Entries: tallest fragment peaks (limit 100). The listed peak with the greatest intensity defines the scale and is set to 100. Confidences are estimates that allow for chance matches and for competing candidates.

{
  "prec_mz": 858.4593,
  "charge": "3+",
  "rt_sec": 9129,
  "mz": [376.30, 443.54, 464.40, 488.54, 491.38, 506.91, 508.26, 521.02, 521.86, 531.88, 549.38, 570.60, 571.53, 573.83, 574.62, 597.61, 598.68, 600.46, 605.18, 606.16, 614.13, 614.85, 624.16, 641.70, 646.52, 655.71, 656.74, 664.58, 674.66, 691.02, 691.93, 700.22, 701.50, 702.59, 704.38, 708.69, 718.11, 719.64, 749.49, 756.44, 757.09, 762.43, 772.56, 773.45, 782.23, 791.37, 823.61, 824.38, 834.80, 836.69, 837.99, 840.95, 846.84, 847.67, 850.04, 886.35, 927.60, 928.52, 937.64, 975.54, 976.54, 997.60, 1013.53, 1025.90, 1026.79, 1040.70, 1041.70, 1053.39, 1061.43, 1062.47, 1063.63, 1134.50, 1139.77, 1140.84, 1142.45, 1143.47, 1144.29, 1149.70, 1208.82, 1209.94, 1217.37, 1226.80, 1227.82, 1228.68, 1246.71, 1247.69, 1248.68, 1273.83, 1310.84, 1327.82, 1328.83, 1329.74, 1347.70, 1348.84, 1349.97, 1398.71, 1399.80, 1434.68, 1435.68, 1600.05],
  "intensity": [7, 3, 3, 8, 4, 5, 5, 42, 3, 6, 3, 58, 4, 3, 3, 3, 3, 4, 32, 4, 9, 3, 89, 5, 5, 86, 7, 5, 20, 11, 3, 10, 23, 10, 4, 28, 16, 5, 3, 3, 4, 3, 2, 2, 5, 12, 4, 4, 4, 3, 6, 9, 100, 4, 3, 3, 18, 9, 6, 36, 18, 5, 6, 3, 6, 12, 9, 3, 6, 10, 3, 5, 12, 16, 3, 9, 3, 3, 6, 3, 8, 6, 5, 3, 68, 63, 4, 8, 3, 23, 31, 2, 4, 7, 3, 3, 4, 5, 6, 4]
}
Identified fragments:
y(1) 376.30
y(2) 491.38
b(8)(2+) 521.02
b(9)(2+) 570.60
b(4) 600.46
b(10)-H2O(2+) 605.18
b(10)(2+) 614.13
y(9)(2+) 624.16
b(11)-H2O(2+) 655.71
b(11)(2+) 664.58
y(10)(2+) 674.66
b(5) 701.50
b(5) iso1 702.59
y(11)(2+) 718.11
y(4) 749.49
b(13)(2+) 756.44
b(7) 927.60
b(7) iso1 928.52
y(6) 975.54
y(6) iso1 976.54
b(8) 1040.70
b(8) iso1 1041.70
y(7) 1062.47
y(7) iso1 1063.63
b(9) 1139.77
y(8) 1149.70
b(10) 1226.80
b(10) iso1 1227.82
y(9) 1246.71
y(9) iso1 1247.69
b(11) 1327.82
y(10) 1347.70
y(11) 1434.68
Possible identities: {"(+229.16)-LGSLTPEIVSTPSSPEEEDK(+229.16)": "99%"}
Modifications: a TMT 6/10/11-plex tag on the N-terminus and a TMT 6/10/11-plex tag on K20; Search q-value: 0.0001

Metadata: Taxonomy: Homo sapiens. Sample details: run type: fraction series; strain: Jurkat; material: cells; health: T-cell acute lymphoblastic leukemia cell line; time: 4 hours; tmt channels: vehicle (DMSO) x3, ALV1 1 µM, ALV2 1 µM; fraction: 14. The protease here was trypsin. Spectra were acquired by CID fragmentation; the instrument was Orbitrap Fusion Lumos. Low-resolution MS/MS; allow 0.5 m/z on fragment masses.